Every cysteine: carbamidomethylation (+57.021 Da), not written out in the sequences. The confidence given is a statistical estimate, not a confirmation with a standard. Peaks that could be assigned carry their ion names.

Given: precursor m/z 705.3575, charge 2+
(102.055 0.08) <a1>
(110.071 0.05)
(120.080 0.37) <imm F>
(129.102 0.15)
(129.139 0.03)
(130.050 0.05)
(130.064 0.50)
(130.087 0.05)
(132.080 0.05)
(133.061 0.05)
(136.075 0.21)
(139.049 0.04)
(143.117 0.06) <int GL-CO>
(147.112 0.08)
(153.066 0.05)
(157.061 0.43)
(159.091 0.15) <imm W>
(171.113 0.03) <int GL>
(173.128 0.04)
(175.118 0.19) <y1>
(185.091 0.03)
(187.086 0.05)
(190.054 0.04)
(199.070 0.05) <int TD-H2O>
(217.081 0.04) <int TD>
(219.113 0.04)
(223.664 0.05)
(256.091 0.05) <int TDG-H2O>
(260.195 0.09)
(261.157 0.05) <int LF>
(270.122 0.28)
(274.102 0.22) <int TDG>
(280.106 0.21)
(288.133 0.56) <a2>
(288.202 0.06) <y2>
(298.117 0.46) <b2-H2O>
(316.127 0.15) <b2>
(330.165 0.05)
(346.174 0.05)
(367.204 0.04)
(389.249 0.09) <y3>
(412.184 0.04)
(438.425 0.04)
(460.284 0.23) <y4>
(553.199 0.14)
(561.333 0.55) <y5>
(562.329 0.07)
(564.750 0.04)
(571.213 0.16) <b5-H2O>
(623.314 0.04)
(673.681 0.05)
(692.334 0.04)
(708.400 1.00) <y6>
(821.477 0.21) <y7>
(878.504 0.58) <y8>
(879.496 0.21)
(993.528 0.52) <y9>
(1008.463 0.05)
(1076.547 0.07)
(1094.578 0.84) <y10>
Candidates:
#1 EWTDGLFTATLR - very high
Formula: C64H96N16O20; Theoretical neutral mass: 1408.6987 Da; Mass error: +1.3 ppm; Bond coverage: 10 of 11; Organism: Dictyostelium discoideum; Neutral mass: 1408.700 Da

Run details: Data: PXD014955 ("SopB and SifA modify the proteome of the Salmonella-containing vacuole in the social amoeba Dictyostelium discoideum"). The study covers Dictyostelium discoideum and Salmonella enterica subsp. enterica serovar Typhimurium str. 14028S. Protein cleavage by trypsin. Recorded with HCD fragmentation (instrument: Q Exactive).